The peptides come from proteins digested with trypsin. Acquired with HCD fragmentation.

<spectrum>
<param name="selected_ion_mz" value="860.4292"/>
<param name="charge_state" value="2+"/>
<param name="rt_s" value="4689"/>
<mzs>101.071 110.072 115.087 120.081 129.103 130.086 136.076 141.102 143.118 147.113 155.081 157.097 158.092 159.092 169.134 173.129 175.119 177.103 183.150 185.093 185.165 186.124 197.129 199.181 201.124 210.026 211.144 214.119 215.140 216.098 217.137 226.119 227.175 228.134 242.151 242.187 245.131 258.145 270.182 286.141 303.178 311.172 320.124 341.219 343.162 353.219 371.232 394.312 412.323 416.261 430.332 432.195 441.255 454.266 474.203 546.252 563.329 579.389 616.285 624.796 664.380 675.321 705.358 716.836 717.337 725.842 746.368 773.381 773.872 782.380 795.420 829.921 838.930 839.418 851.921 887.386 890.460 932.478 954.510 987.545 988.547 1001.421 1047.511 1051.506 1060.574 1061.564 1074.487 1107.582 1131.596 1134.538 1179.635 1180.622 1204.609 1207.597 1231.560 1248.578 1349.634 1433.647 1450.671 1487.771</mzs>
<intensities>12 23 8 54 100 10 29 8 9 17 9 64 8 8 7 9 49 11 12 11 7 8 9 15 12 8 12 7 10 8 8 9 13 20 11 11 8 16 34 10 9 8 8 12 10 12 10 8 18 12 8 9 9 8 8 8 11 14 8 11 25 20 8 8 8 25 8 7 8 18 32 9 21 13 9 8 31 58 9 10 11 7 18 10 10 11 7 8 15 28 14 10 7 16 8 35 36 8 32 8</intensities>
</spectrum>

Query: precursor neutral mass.
The value is 1718.844 Da, the product of (m/z − 1.00728) and 2.

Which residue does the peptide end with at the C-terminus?
That is arginine (R).

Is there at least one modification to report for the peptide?
Yes, the peptide bears carbamylation on the N-terminus.

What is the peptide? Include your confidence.
1. (+43.01)-LLTTNSDHMTFLQR: 99%

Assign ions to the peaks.
101.071 (imm. Q) | 110.072 (imm. H) | 120.081 (imm. F) | 129.103 (a1) | 157.097 (b1) | 158.092 (y1-NH3) | 175.119 (y1) | 197.129 (internal LT-H2O) | 215.140 (internal LT) | 216.098 (internal TN) | 242.151 (internal LQ) | 242.187 (a2) | 270.182 (b2) | 303.178 (y2) | 353.219 (b3-H2O) | 371.232 (b3) | 416.261 (y3) | 454.266 (b4-H2O) | 563.329 (y4) | 616.285 (y10-NH3^2) | 624.796 (y10^2) | 664.380 (y5) | 675.321 (y11^2) | 716.836 (y12-H2O^2) | 717.337 (y12-NH3^2) | 725.842 (y12^2) | 773.381 (b13^2) | 773.872 (y13-NH3^2) | 782.380 (y13^2) | 795.420 (y6) | 851.921 (precursor-NH3^2) | 932.478 (y7) | 1047.511 (y8) | 1134.538 (y9) | 1231.560 (y10-NH3) | 1248.578 (y10) | 1349.634 (y11) | 1433.647 (y12-NH3) | 1450.671 (y12)

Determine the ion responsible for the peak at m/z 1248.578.
For m/z 1248.578, the assignment is y10: the last 10 residues (NSDHMTFLQR), charge 1+.

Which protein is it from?
UDP-glucuronosyltransferase 1A4 (UGT1A4, P22310), residues 197 to 210 (not unique: other genes encoding it, 1).